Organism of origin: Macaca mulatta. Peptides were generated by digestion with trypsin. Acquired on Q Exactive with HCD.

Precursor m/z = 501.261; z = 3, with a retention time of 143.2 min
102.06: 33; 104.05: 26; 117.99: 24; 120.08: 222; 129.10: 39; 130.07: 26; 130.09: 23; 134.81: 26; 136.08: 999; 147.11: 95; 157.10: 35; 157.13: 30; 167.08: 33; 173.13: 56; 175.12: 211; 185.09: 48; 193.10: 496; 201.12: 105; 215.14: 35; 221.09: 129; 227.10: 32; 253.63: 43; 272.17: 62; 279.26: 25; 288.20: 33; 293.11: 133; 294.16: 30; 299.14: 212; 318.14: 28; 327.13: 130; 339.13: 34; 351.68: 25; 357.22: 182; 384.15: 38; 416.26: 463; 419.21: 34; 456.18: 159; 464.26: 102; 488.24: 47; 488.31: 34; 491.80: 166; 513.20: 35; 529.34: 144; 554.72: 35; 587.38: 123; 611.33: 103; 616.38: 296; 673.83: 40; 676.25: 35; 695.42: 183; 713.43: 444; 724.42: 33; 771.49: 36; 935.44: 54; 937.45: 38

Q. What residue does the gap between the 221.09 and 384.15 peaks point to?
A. Gap of 163.06 observed, consistent with residue mass 163.06 for tyrosine (Y).

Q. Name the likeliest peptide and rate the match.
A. GYYYEIPSIGAIR (99%)

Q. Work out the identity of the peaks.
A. [(102.06, "Imm-E"), (136.08, "Imm-Y"), (157.10, "PS-28 internal"), (167.08, "PS-18 internal"), (173.13, "SI-28 internal"), (175.12, "y1"), (185.09, "PS internal"), (193.10, "a2"), (201.12, "SI internal"), (221.09, "b2"), (288.20, "y2"), (293.11, "YE internal"), (299.14, "YY-28 internal"), (327.13, "YY internal"), (357.22, "y7^2+"), (384.15, "b3"), (416.26, "y4"), (456.18, "YYE internal"), (529.34, "y5"), (616.38, "y6"), (676.25, "b5"), (695.42, "y7-18"), (713.43, "y7")]

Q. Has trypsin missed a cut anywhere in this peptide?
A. The peptide contains none.